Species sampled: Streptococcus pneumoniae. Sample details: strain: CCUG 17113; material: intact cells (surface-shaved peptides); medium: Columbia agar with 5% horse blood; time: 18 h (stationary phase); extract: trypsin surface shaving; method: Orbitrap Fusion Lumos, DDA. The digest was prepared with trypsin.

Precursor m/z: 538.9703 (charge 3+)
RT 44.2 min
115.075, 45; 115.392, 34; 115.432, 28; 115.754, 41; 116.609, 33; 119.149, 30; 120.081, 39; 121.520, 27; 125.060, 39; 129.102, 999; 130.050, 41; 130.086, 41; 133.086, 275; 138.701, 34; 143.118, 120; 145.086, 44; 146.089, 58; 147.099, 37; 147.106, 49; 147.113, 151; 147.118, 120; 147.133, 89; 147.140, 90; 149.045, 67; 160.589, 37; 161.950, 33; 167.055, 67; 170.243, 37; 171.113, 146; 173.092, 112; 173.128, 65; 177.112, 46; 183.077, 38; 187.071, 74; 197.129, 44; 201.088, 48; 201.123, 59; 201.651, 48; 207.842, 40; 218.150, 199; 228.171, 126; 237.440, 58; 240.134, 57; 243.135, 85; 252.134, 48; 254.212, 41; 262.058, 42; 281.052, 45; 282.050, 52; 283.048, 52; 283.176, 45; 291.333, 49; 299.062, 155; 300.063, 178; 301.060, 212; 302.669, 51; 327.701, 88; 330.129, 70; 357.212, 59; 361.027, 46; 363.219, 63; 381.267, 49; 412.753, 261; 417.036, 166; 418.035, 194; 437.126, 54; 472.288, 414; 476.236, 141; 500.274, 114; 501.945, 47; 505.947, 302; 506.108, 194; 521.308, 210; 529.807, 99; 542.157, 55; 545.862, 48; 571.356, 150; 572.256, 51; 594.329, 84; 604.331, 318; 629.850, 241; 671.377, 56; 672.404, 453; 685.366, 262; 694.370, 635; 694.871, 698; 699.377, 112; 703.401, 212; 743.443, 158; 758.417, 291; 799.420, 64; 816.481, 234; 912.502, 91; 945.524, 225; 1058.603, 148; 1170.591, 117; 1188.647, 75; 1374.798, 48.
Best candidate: VKEAELELVKEEAK, confident
Mods: none | Formula: C71H123N17O25 | Calculated monoisotopic mass: 1613.8876 Da | Mass error: +0.9 ppm | Share of listed intensity explained: 48% | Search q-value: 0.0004 | Residues the ladder does not order: none
Fragment ions: 147.113 [y1 +K] | 218.150 [y2 +A] | 476.236 [y4 +EE] | 604.331 [y5 +K] | 302.669 [y5++] | 703.401 [y6 +V] | 816.481 [y7 +L] | 945.524 [y8 +E] | 1058.603 [y9 +L] | 529.807 [y9++] | 594.329 [y10++ +E] | 629.850 [y11++ +A] | 694.370 [y12++ +E] | 758.417 [y13++ +K] | 505.947 [y13+++] | 228.171 [b2 +VK] | 357.212 [b3 +E] | 799.420 [b7] | 912.502 [b8 +L] | 699.377 [b12++] | 129.102 [y1-H2O] | 130.086 [y1-NH3] | 201.123 [y2-NH3] | 685.366 [y12-H2O++] | 330.129 [internal EAE] | 694.871 [y12++ isotope]